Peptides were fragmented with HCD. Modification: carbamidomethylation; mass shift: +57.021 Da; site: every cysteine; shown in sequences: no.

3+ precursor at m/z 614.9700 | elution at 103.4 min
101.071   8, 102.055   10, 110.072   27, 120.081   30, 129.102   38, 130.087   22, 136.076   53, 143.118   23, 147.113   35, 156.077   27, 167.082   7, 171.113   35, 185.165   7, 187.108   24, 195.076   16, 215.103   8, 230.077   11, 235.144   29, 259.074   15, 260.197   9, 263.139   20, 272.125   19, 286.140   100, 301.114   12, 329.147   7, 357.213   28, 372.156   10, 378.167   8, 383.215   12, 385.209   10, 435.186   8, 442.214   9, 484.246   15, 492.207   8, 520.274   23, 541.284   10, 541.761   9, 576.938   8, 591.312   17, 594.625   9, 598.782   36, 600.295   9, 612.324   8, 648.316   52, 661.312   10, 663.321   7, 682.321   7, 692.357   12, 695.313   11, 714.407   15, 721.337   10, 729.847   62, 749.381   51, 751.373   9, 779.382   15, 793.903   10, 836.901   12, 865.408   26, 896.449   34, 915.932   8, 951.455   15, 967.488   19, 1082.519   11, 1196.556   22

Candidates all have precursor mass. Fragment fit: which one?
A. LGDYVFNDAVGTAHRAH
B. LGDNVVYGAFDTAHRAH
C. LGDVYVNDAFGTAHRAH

LGDVYVNDAFGTAHRAH, candidate C. Matched b and y ions by option: 12 for A, 12 for B and 21 for C.

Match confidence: 99%
Assignments:
156.077 → y1
383.215 → y3
520.274 → y4
591.312 → y5
692.357 → y6
749.381 → y7
896.449 → y8
967.488 → y9
484.246 → y9++
1082.519 → y10
541.761 → y10++
1196.556 → y11
598.782 → y11++
648.316 → y12++
729.847 → y13++
779.382 → y14++
836.901 → y15++
865.408 → y16++
171.113 → b2
286.140 → b3
385.209 → b4
721.337 → y13-NH3++
143.118 → a2
357.213 → a4
187.108 → int(DV-CO)
215.103 → int(DV)
230.077 → int(ND)
235.144 → int(VY-CO)
263.139 → int(VY)
272.125 → int(GDV)
301.114 → int(NDA)
329.147 → int(VND)
378.167 → int(DVY)
435.186 → int(GDVY)
492.207 → int(YVND)
110.072 → H immonium
120.081 → F immonium
136.076 → Y immonium